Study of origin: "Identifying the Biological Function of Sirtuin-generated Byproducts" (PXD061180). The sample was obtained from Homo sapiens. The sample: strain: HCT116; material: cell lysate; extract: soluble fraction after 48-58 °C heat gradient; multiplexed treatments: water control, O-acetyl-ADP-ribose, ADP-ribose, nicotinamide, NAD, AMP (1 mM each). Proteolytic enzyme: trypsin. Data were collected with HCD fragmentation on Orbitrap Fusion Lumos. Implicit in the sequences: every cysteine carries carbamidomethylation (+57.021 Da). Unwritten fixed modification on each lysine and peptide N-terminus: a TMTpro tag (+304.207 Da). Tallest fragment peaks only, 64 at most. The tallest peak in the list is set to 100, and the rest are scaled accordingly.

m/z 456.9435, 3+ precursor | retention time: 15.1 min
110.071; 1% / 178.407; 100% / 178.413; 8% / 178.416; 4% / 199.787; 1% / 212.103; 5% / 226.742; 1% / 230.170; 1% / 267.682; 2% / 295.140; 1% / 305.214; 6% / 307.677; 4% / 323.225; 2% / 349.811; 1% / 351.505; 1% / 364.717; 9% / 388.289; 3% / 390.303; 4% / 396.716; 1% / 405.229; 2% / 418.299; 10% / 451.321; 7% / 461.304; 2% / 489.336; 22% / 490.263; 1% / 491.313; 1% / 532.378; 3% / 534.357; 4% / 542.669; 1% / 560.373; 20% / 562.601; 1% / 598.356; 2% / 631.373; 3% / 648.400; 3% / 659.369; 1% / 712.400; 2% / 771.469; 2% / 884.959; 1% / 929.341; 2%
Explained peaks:
451.321  y1
598.356  y2
712.400  y3
405.229  y4++
418.299  b1
489.336  b2
560.373  b3
771.469  b5
534.357  y2-CH4SO
648.400  y3-CH4SO
396.716  y4-NH3++
390.303  a1
532.378  a3
305.214  intact tag
Possible peptides:
1) IAAPNM(ox)K - 99%
Calculated monoisotopic mass: 1367.8092 Da; Error: -0.4 ppm; Matched intensity: 36%; Bonds covered: 6 of 6; Protein match: Structural maintenance of chromosomes protein 1A (SMC1A, Q14683); Residues: 1020-1026; Protein's organism: Homo sapiens; Observed mass: 1367.809 Da